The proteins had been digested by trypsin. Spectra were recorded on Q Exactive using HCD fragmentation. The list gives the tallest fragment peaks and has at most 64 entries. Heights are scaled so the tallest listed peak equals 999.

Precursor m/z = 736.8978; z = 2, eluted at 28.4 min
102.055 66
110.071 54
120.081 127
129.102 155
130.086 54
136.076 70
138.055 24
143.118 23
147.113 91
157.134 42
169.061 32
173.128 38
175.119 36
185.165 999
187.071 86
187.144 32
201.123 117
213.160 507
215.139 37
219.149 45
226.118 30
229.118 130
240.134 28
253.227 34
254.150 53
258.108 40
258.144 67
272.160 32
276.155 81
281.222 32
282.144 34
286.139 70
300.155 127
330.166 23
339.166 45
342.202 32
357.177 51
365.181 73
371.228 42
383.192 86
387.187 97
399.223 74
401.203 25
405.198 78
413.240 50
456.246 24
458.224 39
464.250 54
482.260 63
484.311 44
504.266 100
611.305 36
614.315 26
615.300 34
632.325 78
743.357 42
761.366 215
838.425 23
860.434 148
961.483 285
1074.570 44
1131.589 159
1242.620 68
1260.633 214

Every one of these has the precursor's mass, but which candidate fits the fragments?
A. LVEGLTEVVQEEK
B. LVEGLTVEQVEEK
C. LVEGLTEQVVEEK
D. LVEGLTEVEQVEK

LVEGLTVEQVEEK, choice B.

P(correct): 0.99
Fragment ions:
ion	m/z
y(1)	147.113
y(2)	276.155
y(3)	405.198
y(4)	504.266
y(5)	632.325
y(6)	761.366
y(7)	860.434
y(8)	961.483
y(9)	1074.570
y(10)	1131.589
y(11)	1260.633
b(2)	213.160
b(3)	342.202
b(4)	399.223
y(1)-H2O	129.102
y(1)-NH3	130.086
y(2)-H2O	258.144
y(3)-H2O	387.187
y(5)-H2O	614.315
y(5)-NH3	615.300
y(6)-H2O	743.357
y(11)-H2O	1242.620
a(2)	185.165
a(4)	371.228
int EG-H2O	169.061
int TV-CO	173.128
int EG	187.071
int LT-CO	187.144
int TV	201.123
int LT	215.139
int VE	229.118
int GLT-H2O	254.150
int EQ	258.108
int GLT	272.160
int EGL-H2O	282.144
int VEG	286.139
int EGL	300.155
int TVE	330.166
int VEQ-H2O	339.166
int VEQ	357.177
int EGLT	401.203
int VEQV	456.246
int TVEQ	458.224
immonium E	102.055